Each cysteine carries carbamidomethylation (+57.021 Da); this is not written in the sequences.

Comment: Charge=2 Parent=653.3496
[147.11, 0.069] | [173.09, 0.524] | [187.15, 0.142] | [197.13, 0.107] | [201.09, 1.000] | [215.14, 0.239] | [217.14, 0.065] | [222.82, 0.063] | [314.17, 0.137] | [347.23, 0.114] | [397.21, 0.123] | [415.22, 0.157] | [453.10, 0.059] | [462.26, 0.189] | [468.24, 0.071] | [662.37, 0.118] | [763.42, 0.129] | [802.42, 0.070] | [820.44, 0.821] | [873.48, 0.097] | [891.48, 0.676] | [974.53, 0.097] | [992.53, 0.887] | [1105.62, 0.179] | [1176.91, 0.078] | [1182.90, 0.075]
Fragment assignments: 147.11 (y1 +K) | 347.23 (y3 +LS) | 462.26 (y4 +D) | 662.37 (y6 +TV) | 763.42 (y7 +T) | 820.44 (y8 +G) | 891.48 (y9 +A) | 992.53 (y10 +T) | 1105.62 (y11 +I) | 201.09 (b2 +AE) | 314.17 (b3 +I) | 415.22 (b4 +T) | 802.42 (y8-H2O) | 397.21 (b4-H2O) | 468.24 (b5-H2O) | 173.09 (a2) | 187.15 (int IT-CO) | 197.13 (int IT-H2O) | 215.14 (int IT)
Ranking:
  AEITAGTTVDLSK, probability 0.99
Formula: C55H96N14O22
Calculated monoisotopic mass: 1304.6824 Da
Explained intensity: 92%
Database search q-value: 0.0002
Protein: Cytosolic-abundant heat soluble protein 3 (CAHS3, J7M3T1)
Position in protein: 136-148
Taxon: Ramazzottius varieornatus

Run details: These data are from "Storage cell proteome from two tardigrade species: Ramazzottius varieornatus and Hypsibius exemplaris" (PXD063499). Organisms in this study: Ramazzottius varieornatus and Hypsibius exemplaris. Experimental condition: material: storage cells; treatment: starved 48 h. Proteolysis was carried out with trypsin. These are HCD spectra acquired on Orbitrap Exploris 480.